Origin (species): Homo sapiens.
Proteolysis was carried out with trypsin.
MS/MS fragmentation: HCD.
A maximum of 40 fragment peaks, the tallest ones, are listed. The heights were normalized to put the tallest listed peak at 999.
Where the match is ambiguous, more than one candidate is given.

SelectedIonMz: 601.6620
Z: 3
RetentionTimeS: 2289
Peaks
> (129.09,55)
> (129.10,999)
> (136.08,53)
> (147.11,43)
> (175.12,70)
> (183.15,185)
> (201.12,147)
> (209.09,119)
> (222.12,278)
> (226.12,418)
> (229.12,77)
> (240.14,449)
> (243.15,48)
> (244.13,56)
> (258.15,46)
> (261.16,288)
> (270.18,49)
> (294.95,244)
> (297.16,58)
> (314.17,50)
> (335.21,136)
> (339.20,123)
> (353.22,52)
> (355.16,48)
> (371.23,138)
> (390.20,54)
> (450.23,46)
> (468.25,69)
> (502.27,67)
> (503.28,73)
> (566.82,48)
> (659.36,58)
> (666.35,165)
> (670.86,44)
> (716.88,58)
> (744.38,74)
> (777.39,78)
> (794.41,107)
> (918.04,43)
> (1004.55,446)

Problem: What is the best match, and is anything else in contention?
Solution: EKLDANKPIQYLENK [confident]

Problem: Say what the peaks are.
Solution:
  129.10 y(1)-H2O+
  136.08 imm(Y)
  147.11 y(1)+
  201.12 int. LD-CO
  229.12 int. LD
  240.14 b(2)-H2O+
  243.15 y(2)-H2O+
  244.13 y(2)-NH3+
  258.15 b(2)+
  261.16 y(2)+
  339.20 int. PIQ
  353.22 b(3)-H2O+
  371.23 b(3)+
  390.20 y(3)+
  468.25 b(4)-H2O+
  502.27 int. PIQY
  503.28 y(4)+
  566.82 y(9)++
  659.36 y(11)++
  666.35 y(5)+
  716.88 y(12)++
  777.39 y(6)-NH3+
  794.41 y(6)+
  1004.55 y(8)+